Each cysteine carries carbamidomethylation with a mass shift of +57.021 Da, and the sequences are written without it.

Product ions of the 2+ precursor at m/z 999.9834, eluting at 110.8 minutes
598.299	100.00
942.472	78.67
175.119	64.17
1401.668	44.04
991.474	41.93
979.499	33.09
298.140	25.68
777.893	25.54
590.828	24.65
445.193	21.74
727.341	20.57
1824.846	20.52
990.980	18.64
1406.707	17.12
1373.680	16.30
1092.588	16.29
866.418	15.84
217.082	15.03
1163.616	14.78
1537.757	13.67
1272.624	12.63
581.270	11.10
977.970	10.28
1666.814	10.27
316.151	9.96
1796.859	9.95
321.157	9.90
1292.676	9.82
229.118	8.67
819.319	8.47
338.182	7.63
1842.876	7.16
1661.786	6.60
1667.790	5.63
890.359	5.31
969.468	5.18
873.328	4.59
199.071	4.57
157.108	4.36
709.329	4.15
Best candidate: DTVEMNEAILREPYYR
Confidence in the match: 99%
Modifications: none
Molecular formula: C87H135N23O29S
Theoretical neutral mass: 1997.9517 Da
Share of listed intensity explained: 94%
Bonds covered: 10 of 15
Measured neutral mass: 1997.952 Da
What each peak is:
  598.299 y4
  942.472 y15++
  175.119 y1
  1401.668 b12
  991.474 precursor-NH3++
  979.499 y7-NH3
  298.140 b3-H2O
  777.893 y12++
  590.828 y9++
  445.193 b4
  727.341 y5
  1824.846 b15
  990.980 precursor-H2O++
  1406.707 y11-NH3
  1373.680 a12
  1092.588 y8-NH3
  866.418 y6-NH3
  217.082 b2
  1163.616 y9-NH3
  1537.757 y12-NH3
  1272.624 b11
  581.270 y4-NH3
  316.151 b3
  1796.859 a15
  321.157 y2-NH3
  229.118 int VE
  819.319 b7
  338.182 y2
  1661.786 b14
  890.359 b8
  873.328 b8-NH3
  199.071 b2-H2O
  157.108 y1-H2O
  709.329 y5-H2O

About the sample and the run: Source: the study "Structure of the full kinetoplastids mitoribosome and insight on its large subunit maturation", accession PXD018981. Organisms in this study: Leishmania tarentolae and Trypanosoma cruzi cruzi. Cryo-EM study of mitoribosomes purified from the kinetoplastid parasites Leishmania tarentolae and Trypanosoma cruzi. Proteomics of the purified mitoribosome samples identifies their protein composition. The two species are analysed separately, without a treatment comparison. Digestion: trypsin. For these measurements the instrument was Q Exactive.